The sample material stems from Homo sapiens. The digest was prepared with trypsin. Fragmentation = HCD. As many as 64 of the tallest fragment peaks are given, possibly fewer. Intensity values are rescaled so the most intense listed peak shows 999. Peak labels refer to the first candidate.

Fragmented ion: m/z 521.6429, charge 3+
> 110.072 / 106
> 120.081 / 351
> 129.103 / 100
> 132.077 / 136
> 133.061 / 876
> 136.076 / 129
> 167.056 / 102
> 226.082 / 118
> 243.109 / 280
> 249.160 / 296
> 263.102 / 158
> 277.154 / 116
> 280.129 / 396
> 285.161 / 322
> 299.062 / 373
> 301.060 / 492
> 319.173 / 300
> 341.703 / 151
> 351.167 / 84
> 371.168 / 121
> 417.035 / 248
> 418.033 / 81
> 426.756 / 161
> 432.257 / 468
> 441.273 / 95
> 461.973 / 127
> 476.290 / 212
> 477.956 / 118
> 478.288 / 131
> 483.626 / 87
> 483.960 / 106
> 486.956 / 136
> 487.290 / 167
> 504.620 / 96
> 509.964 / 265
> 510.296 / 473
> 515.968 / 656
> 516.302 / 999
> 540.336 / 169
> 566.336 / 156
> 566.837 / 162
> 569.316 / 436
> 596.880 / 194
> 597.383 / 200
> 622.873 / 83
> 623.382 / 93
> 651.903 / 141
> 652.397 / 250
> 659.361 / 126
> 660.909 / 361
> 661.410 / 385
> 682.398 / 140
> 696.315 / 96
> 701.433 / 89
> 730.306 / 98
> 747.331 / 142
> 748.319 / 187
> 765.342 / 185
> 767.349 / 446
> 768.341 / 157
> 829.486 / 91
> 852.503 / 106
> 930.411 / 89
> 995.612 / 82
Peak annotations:
* 516.30 = parent-NH3+++ M+1
* 515.97 = parent-NH3+++
* 432.26 = y4
* 569.32 = y5
* 661.41 = y12++ M+1
* 660.91 = y12++
* 285.16 = y5++
* 319.17 = y3
* 243.11 = b2
* 652.40 = y12-NH3++
* 476.29 = y9++
* 597.38 = y11++ M+1
* 596.88 = y11++
* 540.34 = y10++
* 566.84 = b10++ M+1
* 426.76 = y8++
* 566.34 = b10++
* 341.70 = y6++
* 651.90 = y12-H2O++
* 682.40 = y6
* 371.17 = b3
* 226.08 = b2-NH3
* 110.07 = immonium H
* 483.96 = y13+++ M+1
* 852.50 = y8
* 483.63 = y13+++
* 622.87 = b11++
First choice: NQQLKVGILHLGSR
Match confidence: firm
Modifications: none
Error: +1.0 ppm
Explained intensity: 48%
Cleavages seen: 10 of 13
Taxon: Homo sapiens
Observed mass: 1561.907 Da